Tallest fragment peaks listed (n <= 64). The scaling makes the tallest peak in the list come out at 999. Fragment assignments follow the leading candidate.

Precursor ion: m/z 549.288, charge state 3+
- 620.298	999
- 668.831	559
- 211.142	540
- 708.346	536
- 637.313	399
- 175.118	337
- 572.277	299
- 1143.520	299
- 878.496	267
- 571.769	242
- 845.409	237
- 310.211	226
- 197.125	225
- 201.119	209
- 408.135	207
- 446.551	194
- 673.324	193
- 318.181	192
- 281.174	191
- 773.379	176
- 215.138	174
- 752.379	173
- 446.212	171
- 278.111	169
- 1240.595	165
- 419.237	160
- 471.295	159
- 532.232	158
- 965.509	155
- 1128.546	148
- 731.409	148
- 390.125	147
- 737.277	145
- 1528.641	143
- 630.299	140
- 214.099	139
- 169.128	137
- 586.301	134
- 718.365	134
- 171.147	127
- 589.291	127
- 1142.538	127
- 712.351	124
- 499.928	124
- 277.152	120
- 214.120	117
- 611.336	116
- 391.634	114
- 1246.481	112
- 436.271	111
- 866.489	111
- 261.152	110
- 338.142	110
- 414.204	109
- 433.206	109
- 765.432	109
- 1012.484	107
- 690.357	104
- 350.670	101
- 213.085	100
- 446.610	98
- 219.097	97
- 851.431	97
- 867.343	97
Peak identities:
175.118  y1 +R
419.237  y3 +ML
637.313  y5 +SM
708.346  y6 +A
845.409  y7 +H
1142.538  y10 +PEA
571.769  y10++
620.298  y11++ +P
668.831  y12++ +P
718.365  y13++ +V
211.142  b2 +LP
310.211  b3 +V
414.204  y7-H2O++
338.142  int(EAH)
Call: LPVPPPEAHASMMLR
Confidence: 0.99
Alternatives: n/a
Mods: none
Calculated mass: 1644.8480 Da
Explained intensity: 39%
Bond coverage: 9 of 14
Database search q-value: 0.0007
Protein's organism: Rattus norvegicus
Observed mass: 1644.842 Da
Specificity: one end was not made by the enzyme
Order not fixed by the main ion series: L1-P2, P6-A8, S11-M12, M13-L14

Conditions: The specimen is from Rattus norvegicus. Sample details: strain: Sprague-Dawley; material: liver tissue. The peptides come from proteins digested with trypsin. Run on impact II.